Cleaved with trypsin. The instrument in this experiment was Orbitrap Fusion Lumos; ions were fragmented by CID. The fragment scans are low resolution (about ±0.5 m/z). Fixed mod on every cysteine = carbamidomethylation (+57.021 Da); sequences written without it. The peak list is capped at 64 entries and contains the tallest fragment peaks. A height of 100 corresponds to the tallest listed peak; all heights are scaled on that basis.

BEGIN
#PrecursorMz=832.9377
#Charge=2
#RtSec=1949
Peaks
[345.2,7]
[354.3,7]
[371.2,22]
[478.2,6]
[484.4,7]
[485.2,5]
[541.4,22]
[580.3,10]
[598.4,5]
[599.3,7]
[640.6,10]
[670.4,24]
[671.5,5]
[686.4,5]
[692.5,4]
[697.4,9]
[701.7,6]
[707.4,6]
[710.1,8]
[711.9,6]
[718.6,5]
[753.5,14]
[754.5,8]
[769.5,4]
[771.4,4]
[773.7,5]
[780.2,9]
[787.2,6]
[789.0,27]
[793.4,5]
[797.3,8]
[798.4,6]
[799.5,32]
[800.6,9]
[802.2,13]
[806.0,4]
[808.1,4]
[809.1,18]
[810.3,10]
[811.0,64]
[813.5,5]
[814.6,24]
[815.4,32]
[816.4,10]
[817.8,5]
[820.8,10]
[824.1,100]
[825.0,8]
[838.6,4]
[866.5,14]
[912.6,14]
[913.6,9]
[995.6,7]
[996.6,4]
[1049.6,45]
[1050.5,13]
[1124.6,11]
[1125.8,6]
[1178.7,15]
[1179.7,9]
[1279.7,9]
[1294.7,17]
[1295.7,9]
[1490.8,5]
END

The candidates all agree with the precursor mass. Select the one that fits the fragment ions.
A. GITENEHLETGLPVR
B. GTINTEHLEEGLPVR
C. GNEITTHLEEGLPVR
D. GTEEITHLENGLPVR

Choose B, GTINTEHLEEGLPVR. The matched b and y ions number 8 for A, 17 for B, 13 for C and 7 for D.

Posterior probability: 0.99
Interpreted peaks: y3+ at 371.2, y4+ at 484.4, y5+ at 541.4, y6+ at 670.4, y7+ at 799.5, y8+ at 912.6, y9+ at 1049.6, y10+ at 1178.7, y11+ at 1279.7, y11++ at 640.6, y12++ at 697.4, b7+ at 753.5, b8+ at 866.5, b9+ at 995.6, b10+ at 1124.6, b12+ at 1294.7, b14+ at 1490.8, y3-NH3+ at 354.3, b6-H2O+ at 598.4, b6-NH3+ at 599.3, a8+ at 838.6, precursor-H2O++ at 824.1, y6+ isotope at 671.5, b7+ isotope at 754.5, y7+ isotope at 800.6, y8+ isotope at 913.6, b9+ isotope at 996.6, y9+ isotope at 1050.5, b10+ isotope at 1125.8, y10+ isotope at 1179.7, b12+ isotope at 1295.7